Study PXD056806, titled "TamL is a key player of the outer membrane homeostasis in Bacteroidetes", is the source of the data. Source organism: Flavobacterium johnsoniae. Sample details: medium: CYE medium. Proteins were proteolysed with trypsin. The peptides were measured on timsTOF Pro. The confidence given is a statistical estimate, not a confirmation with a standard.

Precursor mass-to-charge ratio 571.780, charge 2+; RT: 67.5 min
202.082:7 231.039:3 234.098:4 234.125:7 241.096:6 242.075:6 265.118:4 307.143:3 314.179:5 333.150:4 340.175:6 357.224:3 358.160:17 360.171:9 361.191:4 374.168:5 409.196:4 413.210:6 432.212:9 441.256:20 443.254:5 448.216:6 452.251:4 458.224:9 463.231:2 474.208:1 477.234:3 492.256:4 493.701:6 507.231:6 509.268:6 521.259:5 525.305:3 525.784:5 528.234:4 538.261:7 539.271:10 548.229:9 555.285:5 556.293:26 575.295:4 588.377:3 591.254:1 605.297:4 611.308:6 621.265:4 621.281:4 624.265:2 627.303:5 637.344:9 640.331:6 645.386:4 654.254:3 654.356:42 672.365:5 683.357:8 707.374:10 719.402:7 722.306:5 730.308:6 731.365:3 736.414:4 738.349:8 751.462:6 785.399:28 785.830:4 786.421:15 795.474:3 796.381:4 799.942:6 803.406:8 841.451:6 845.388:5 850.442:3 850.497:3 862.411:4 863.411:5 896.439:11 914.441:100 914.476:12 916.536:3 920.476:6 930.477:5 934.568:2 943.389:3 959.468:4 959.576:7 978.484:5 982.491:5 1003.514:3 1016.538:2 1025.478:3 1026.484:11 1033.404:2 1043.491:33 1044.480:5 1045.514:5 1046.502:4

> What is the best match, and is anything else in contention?
VEEMVNFFK - 99%

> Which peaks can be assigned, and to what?
y(3) at 441.256; y(4) at 555.285; y(5) at 654.356; y(6) at 785.399; y(7) at 914.441; y(8) at 1043.491; b(3) at 358.160; y(4)-NH3 at 538.261; y(5)-NH3 at 637.344; y(7)-H2O at 896.439; y(8)-H2O at 1025.478